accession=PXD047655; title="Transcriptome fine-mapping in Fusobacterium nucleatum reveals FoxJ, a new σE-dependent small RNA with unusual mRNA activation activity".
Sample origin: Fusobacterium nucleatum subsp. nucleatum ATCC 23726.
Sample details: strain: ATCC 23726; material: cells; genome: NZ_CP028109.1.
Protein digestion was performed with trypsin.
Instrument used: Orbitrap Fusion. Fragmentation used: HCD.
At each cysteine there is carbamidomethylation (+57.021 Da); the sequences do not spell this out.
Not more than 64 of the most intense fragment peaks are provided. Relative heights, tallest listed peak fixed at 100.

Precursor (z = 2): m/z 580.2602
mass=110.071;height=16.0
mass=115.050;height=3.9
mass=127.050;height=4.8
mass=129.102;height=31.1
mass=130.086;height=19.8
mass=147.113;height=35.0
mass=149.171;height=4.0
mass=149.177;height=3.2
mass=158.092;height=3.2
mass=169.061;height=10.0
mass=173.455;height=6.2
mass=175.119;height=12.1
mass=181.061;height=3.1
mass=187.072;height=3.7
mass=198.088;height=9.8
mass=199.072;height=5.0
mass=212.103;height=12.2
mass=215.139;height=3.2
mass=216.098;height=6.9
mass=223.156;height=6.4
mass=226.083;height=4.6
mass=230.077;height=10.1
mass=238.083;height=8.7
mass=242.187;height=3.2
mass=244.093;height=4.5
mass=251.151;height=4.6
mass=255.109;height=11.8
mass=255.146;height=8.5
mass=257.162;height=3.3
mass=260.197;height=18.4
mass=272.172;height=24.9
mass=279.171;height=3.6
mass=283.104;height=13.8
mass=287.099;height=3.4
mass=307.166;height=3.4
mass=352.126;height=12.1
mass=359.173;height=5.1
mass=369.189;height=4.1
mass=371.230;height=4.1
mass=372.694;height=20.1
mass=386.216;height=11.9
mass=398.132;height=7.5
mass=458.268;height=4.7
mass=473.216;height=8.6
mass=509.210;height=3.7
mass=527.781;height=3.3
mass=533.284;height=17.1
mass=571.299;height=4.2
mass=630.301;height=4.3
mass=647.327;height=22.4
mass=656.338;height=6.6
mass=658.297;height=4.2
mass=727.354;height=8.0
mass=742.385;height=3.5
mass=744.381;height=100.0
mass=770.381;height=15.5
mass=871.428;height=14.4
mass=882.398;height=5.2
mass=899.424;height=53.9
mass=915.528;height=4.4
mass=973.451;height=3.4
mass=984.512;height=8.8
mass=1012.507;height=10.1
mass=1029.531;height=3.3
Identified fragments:
- y1 +R, 175.119
- y2 +P, 272.172
- y3 +N, 386.216
- y4 +F, 533.284
- y5 +N, 647.327
- y6 +P, 744.381
- y6^2, 372.694
- y9 +GGD, 973.451
- b2 +EG, 187.072
- b3 +G, 244.093
- y1-17, 158.092
- y2-17, 255.146
- y3-17, 369.189
- y5-17, 630.301
- y6-17, 727.354
- b2-18, 169.061
- b3-18, 226.083
- b4-18, 283.104
- b5-18, 398.132
- a3, 216.098
- int(GG), 115.050
- int(PN), 212.103
- int(GGD), 230.077
- int(GGGD), 287.099
- int(PNF), 359.173
- int(PNFN), 473.216
Best match: EGGGDPNFNPR, almost certain
PTMs: none | Elemental formula: C48H70N16O18 | Calculated monoisotopic mass: 1158.5054 Da | Precursor error: +0.4 ppm | Matched intensity: 48% | Backbone bonds with an ion: 8 of 10 | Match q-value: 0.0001 | Protein: Probable transcriptional regulatory protein FN1661 (FN1661, Q8RIE0) | Protein positions: 38-48 | Species: Fusobacterium nucleatum | Measured neutral mass: 1158.506 Da